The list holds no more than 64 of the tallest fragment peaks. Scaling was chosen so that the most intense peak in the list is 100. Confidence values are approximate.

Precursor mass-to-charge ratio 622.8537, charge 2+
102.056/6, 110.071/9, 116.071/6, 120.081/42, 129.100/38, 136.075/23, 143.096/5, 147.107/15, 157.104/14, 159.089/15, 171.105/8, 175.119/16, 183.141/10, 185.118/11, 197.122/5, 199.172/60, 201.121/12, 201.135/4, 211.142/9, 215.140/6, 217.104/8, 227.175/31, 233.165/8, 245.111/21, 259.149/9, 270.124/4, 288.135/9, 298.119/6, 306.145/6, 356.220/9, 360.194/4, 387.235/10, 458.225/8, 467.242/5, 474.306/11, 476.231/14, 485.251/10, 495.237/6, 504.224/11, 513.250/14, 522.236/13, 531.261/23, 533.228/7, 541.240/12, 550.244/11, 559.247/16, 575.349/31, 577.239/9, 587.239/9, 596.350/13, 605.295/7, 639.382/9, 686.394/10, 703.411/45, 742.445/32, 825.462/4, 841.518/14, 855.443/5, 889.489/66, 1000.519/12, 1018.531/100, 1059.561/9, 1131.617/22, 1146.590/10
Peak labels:
- immonium E, 102.056
- y(1), 175.119
- b(2), 227.175
- b(3), 356.220
- y(4), 474.306
- y(5), 575.349
- y(6), 703.411
- y(7), 889.489
- y(8)-H2O, 1000.519
- y(8), 1018.531
- y(9), 1131.617
Best hit: ILEWQTSLVR - 99%
Modified residues: none
Formula: C57H93N15O16
Mass error: +0.3 ppm
Share of listed intensity explained: 35%
Cleavages seen: 7 of 9
Order not fixed by the main ion series: S7-V9

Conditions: Proteolysis was carried out with trypsin.